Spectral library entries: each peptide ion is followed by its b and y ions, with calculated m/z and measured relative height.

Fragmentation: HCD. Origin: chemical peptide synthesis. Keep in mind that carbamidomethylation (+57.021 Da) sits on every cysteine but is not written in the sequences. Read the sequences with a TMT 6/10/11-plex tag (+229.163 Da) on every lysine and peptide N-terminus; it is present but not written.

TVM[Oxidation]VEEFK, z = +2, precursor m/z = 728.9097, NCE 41
```
    331.218=100 "b1"
    430.286=67 "b2"
    523.344=63 "y2"
    376.276=59 "y1"
    652.387=39 "y3"
    781.429=37 "y4"
    880.498=24 "y5"
    577.322=16 "b3"
    676.390=7 "b4"
    934.475=4 "b6"
```

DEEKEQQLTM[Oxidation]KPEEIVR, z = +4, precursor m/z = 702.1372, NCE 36
```
    175.119=100 "y1"
    673.354=86 "b7^2+"
    742.409=57 "y6"
    545.295=43 "b5^2+"
    729.896=43 "b8^2+"
    345.197=29 "b1"
    387.271=29 "y3"
    516.314=29 "y4"
    609.324=29 "b6^2+"
    688.713=29 "b11^3+"
    807.093=29 "b14^3+"
    877.810=29 "b16^3+"
    474.240=14 "b2"
    480.774=14 "b4^2+"
    550.337=14 "y7^2+"
    603.282=14 "b3"
    674.379=14 "y9^2+"
    780.419=14 "b9^2+"
    844.787=14 "b15^3+"
```

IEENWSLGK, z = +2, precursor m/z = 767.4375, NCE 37
```
    433.297=100 "y2"
    715.382=93 "b4"
    633.413=86 "y4"
    472.297=77 "b2"
    343.254=70 "b1"
    601.339=66 "b3"
    546.381=54 "y3"
    988.494=53 "b6"
    901.462=45 "b5"
    376.276=41 "y1"
    819.493=41 "y5"
    1191.621=39 "y8"
    933.536=32 "y6"
    1062.578=26 "y7"
    1101.578=19 "b7"
    1158.599=11 "b8"
```

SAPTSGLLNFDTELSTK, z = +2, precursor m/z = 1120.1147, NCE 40
```
    317.202=100 "b1"
    388.239=78 "b2"
    376.276=42 "y1"
    730.393=40 "b6"
    564.355=39 "y3"
    477.323=30 "y2"
    843.477=27 "b7"
    677.440=21 "y4"
    673.372=17 "b5"
    586.340=16 "b4"
    907.530=16 "y6"
    956.561=12 "b8"
    806.482=7 "y5"
    1070.604=7 "b9"
    1283.668=6 "y9"
    1022.557=5 "y7"
    485.292=4 "b3"
    1169.625=4 "y8"
    1332.700=3 "b11"
```

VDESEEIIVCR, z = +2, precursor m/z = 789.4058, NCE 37
```
    175.119=100 "y1"
    918.425=85 "b6"
    444.266=74 "b2"
    329.239=41 "b1"
    1031.509=41 "b7"
    660.386=27 "y5"
    573.308=23 "b3"
    1134.546=22 "y9"
    335.150=21 "y2"
    434.218=17 "y3"
    1005.503=16 "y8"
    1144.594=15 "b8"
    1249.573=14 "y10"
    547.302=12 "y4"
    1403.693=7 "b10"
    1243.662=3 "b9"
```

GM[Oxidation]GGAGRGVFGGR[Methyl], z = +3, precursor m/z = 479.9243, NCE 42
```
    502.773=100 "y11^2+"
    606.336=90 "y6"
    450.246=57 "y4"
    189.135=48 "y1"
    303.178=27 "y3"
    474.262=23 "y10^2+"
    434.227=18 "b2"
    494.763=15 "b9^2+"
    549.314=15 "y5"
    445.751=10 "y9^2+"
    287.192=9 "b1"
    548.270=5 "b4"
    246.156=4 "y2"
    381.722=4 "y7^2+"
    568.298=4 "b10^2+"
    225.627=3 "y4^2+"
    410.233=3 "y8^2+"
    619.307=3 "b5"
    988.520=3 "b9"
```

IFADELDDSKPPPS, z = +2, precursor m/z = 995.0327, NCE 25
```
    397.208=100 "y4"
    796.932=70 "b10^2+"
    845.459=30 "b11^2+"
    676.387=20 "b4"
    841.498=20 "y6"
    942.511=20 "b13^2+"
    1148.567=20 "b8"
    1592.857=20 "b10"
    300.155=10 "y3"
    343.254=10 "b1"
    893.985=10 "b12^2+"
    1033.540=10 "b7"
```

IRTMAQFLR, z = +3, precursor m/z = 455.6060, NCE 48
```
    343.254=100 "b1"
    175.119=92 "y1"
    465.773=16 "b6^2+"
    288.203=14 "y2"
    435.271=12 "y3"
    250.181=11 "b2^2+"
    401.744=11 "b5^2+"
    634.367=11 "y5"
    366.225=8 "b4^2+"
    563.330=8 "y4"
    300.705=6 "b3^2+"
    765.408=4 "y6"
    866.455=4 "y7"
    802.481=3 "b5"
    731.444=2 "b4"
    930.539=2 "b6"
    499.355=1 "b2"
```

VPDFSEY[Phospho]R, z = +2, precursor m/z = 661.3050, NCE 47
```
    329.239=100 "b1"
    418.149=91 "y2"
    175.119=82 "y1"
    781.292=55 "y5"
    541.318=54 "b3"
    993.371=20 "y7"
    634.223=12 "y4"
    547.191=9 "y3"
    688.387=8 "b4"
    775.419=7 "b5"
    896.319=6 "y6"
    904.461=2 "b6"
```

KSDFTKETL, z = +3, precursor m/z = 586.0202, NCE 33
```
    395.247=100 "b3^2+"
    967.566=22 "y6"
    468.781=6 "b4^2+"
    519.305=6 "b5^2+"
    294.218=4 "b1^2+"
    719.450=4 "y4"
    820.498=4 "y5"
    337.734=3 "b2^2+"
    697.934=2 "b6^2+"
    762.455=2 "b7^2+"
    789.487=2 "b3"
    1169.625=2 "y8"
    233.150=1 "y2"
```

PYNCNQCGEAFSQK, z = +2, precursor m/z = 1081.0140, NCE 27
```
    591.366=100 "y3"
    376.276=87 "y1"
    809.472=65 "y5"
    490.286=50 "b2"
    1006.461=44 "b6"
    738.435=42 "y4"
    504.334=41 "y2"
    604.329=37 "b3"
    995.536=34 "y7"
    1155.567=34 "y8"
    1352.556=28 "b9"
    764.360=27 "b4"
    878.403=24 "b5"
    1166.492=22 "b7"
    1570.662=19 "b11"
    1397.668=18 "y10"
    1283.625=15 "y9"
    938.514=14 "y6"
    1423.593=14 "b10"
    1557.699=11 "y11"
```

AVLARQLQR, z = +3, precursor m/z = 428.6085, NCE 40
```
    400.276=100 "b2"
    175.119=86 "y1"
    301.207=58 "b1"
    513.360=49 "b3"
    370.753=36 "b5^2+"
    544.320=27 "y4"
    416.262=22 "y3"
    434.782=20 "b6^2+"
    584.397=19 "b4"
    303.178=16 "y2"
    491.324=8 "b7^2+"
    492.309=7 "y8^2+"
    555.353=6 "b8^2+"
    442.775=5 "y7^2+"
    740.498=4 "b5"
    386.233=3 "y6^2+"
    700.421=3 "y5"
    350.714=2 "y5^2+"
```

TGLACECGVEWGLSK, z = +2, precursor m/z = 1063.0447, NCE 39
```
    463.308=100 "y2"
    501.323=99 "b3"
    388.239=84 "b2"
    376.276=78 "y1"
    633.413=78 "y4"
    572.361=65 "b4"
    819.493=60 "y5"
    331.218=51 "b1"
    1078.486=31 "b8"
    861.434=30 "b6"
    948.535=29 "y6"
    576.392=28 "y3"
    732.391=28 "b5"
    1306.597=21 "b10"
    1177.554=19 "b9"
    1021.464=16 "b7"
    1104.625=12 "y8"
    1264.656=7 "y9"
    1047.604=6 "y7"
    1549.698=4 "b12"
    1393.698=3 "y10"
    1492.676=3 "b11"
    1553.729=2 "y11"
```